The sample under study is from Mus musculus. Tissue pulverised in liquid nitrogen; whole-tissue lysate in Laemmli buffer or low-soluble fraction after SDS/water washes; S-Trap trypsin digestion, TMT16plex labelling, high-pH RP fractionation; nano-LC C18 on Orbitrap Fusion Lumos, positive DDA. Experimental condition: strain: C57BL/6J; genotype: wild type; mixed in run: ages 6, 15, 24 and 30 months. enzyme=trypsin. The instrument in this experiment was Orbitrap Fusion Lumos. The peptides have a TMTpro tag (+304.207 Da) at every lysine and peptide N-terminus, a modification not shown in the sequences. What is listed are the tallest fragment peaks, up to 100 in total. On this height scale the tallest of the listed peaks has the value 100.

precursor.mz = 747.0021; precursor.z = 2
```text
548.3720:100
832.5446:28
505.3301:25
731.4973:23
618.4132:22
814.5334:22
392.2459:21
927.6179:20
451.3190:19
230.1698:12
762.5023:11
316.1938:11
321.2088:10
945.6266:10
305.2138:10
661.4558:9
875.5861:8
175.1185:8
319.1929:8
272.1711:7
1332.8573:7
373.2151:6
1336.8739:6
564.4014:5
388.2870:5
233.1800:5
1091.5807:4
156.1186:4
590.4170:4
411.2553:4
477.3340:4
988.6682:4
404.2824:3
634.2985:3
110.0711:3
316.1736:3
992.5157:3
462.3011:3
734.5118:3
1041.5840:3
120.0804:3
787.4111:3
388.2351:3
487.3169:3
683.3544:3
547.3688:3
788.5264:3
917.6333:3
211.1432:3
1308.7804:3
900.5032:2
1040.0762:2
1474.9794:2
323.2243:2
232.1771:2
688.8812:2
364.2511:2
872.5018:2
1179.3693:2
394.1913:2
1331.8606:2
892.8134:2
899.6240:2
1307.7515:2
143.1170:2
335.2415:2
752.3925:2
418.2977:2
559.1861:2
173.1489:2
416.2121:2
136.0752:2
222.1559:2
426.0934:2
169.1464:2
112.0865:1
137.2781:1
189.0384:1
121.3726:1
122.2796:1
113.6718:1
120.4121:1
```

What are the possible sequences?
SIILTIPK
Confidence: very high

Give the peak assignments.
{"internal IP": 211.1432, "cleaved tag": 305.2138, "a1": 364.2511, "b1": 392.2459, "y1": 451.3190, "a2": 477.3340, "b2-H2O": 487.3169, "b2": 505.3301, "y2": 548.3720, "a3": 590.4170, "b3": 618.4132, "y3": 661.4558, "b4": 731.4973, "y4": 762.5023, "b5-H2O": 814.5334, "b5": 832.5446, "y5": 875.5861, "a6": 917.6333, "b6-H2O": 927.6179, "b6": 945.6266, "y6": 988.6682}

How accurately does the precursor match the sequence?
Theoretical m/z 747.0015; mass error +0.7 ppm.

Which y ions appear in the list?
y1, y2, y3, y4, y5 and y6.

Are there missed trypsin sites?
Count: 0.

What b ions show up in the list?
b1, b2, b3, b4, b5 and b6.